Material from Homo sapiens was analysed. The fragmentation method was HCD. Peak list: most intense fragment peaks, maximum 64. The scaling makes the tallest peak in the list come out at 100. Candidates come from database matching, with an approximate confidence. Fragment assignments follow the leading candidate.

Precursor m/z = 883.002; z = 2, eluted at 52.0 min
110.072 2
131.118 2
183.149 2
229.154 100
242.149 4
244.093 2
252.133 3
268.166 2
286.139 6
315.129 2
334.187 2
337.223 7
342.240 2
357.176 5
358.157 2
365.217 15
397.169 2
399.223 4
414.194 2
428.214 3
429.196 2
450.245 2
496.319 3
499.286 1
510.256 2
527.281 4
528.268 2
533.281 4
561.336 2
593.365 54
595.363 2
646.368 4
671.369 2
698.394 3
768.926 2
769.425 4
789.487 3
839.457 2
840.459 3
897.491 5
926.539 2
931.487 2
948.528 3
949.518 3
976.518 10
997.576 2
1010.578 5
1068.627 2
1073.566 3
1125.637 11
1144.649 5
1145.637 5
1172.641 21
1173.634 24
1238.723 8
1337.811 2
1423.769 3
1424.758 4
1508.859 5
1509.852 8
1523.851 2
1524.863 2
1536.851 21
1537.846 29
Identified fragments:
y2 +PL: 229.154
y3 +L: 342.240
y5 +PG: 496.319
y6 +P: 593.365
y8 +PV: 789.487
y9 +H: 926.539
y10 +A: 997.576
y10 2+: 499.286
y11 +A: 1068.627
y12 +G: 1125.637
y13 +L: 1238.723
y14 +V: 1337.811
y16 +DA: 1523.851
b2 +LQ: 242.149
b3 +D: 357.176
b4 +A: 428.214
b5 +V: 527.281
b9: 839.457
b10 +H: 976.518
b11 +P: 1073.566
b12 +V: 1172.641
b15 +PPG: 1423.769
b16 +L: 1536.851
b16 2+: 768.926
b5-NH3: 510.256
a10: 948.528
a12: 1144.649
a16: 1508.859
internal-QD: 244.093
internal-PPG: 252.133
internal-PGL: 268.166
internal-DAV: 286.139
internal-QDA: 315.129
internal-HPV: 334.187
internal-PPGL: 365.217
internal-DAVL: 399.223
internal-PVPPGL: 561.336
imm H: 110.072
b12 isotope: 1173.634
a16 isotope: 1509.852
y16 isotope: 1524.863
b16 isotope: 1537.846
Peptide matches: {"LQDAVLGAAHPVPPGLPL": "99%"}
Mods: none
Elemental formula: C82H133N21O22
Share of listed intensity explained: 85%
Backbone bonds with an ion: 14 of 17
Taxon: Homo sapiens
Neutral mass: 1763.989 Da
Residues the ladder does not order: L1-Q2, P14-G15, P17-L18